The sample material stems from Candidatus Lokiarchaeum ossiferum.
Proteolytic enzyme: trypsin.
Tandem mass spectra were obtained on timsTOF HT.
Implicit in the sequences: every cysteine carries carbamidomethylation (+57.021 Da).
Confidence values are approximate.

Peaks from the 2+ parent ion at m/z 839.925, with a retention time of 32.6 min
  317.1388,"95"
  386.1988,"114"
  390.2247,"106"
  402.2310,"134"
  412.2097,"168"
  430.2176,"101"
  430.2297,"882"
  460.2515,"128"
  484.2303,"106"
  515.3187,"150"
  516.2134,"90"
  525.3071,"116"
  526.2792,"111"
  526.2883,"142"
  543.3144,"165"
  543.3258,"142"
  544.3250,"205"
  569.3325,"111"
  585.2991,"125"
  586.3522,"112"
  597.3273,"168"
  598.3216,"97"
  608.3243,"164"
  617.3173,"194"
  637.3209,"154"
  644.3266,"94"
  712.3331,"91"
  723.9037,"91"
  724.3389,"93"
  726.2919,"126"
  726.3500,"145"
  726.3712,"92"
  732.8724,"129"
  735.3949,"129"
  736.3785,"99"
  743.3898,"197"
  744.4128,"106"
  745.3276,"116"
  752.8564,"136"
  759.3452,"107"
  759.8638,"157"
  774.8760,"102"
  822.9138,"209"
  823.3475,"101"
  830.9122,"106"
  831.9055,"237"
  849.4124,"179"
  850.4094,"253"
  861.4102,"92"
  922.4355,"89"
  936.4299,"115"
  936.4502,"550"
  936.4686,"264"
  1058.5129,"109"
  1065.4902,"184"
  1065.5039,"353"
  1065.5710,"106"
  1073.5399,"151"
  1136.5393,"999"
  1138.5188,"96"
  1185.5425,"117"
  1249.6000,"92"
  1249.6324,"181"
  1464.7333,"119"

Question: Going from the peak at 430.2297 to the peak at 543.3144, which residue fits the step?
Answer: A difference of 113.0847 is observed; it matches leucine or isoleucine (L/I), residue mass 113.0841.

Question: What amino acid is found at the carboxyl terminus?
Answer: Lysine, written K.

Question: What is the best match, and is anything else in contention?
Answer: ITTNLAESNQFANQK
P(correct): 0.99

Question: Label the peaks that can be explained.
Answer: 1136.5393 is y10, 430.2297 is b4, 936.4502 is y8, 743.3898 is b7, 1065.4902 is y9, 1249.6324 is y11, 849.4124 is y7, 597.3273 is b6-17, 543.3144 is b5, 515.3187 is a5, 526.2883 is b5-17, 460.2515 is y4, 1464.7333 is y13, 525.3071 is b5-18, 830.9122 is prec-18(2+), 774.8760 is y14-17(2+), 724.3389 is y13-17(2+), 726.3712 is b7-17

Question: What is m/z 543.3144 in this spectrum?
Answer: Ion: b5. m/z: 543.3144. Corresponds to the first 5 residues (ITTNL), charge 1+.

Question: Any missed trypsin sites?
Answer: Missed sites: 0.

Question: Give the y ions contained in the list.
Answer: y4, y7, y8, y9, y10, y11 and y13.